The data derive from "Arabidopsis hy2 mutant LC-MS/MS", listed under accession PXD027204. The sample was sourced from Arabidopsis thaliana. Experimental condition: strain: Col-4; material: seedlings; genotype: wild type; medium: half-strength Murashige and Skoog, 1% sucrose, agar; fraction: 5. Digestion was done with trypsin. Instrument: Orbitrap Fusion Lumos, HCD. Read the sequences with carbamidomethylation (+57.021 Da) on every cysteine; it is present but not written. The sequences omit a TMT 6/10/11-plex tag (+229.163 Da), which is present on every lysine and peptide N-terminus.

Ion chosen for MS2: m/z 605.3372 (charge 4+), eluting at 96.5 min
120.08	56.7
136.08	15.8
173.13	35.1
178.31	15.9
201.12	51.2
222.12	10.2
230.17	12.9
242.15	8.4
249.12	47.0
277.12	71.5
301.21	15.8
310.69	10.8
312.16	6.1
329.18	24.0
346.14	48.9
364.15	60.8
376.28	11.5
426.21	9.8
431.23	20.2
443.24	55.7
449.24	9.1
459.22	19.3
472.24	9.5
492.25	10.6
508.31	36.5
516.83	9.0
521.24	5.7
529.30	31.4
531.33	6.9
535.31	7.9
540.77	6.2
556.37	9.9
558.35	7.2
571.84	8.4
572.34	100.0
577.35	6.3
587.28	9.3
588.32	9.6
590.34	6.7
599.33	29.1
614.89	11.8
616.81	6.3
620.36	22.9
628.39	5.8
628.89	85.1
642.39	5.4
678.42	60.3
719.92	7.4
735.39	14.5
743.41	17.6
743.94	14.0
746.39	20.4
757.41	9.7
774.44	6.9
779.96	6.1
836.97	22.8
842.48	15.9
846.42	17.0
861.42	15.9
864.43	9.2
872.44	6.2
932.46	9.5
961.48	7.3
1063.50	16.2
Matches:
1) KEAIDQIVMADFGVPGNR (confident)
Bonds covered: 9 of 17
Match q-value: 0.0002
Observed mass: 2417.320 Da
Residues the ladder does not order: K1-D5, G13-V14, P15-R18
Interpreted peaks: imm(F) (120.08); y(4)^2+ (222.12); whole tag (230.17); int. QI (242.15); y(4)-17 (426.21); y(4) (443.24); b(5)^2+ (508.31); b(6)^2+ (572.34); y(6) (599.33); b(7)^2+ (628.89); b(8)^2+ (678.42); b(9)^2+ (743.94); y(7) (746.39); b(11)^2+ (836.97); y(8) (861.42); y(9) (932.46); y(10) (1063.50)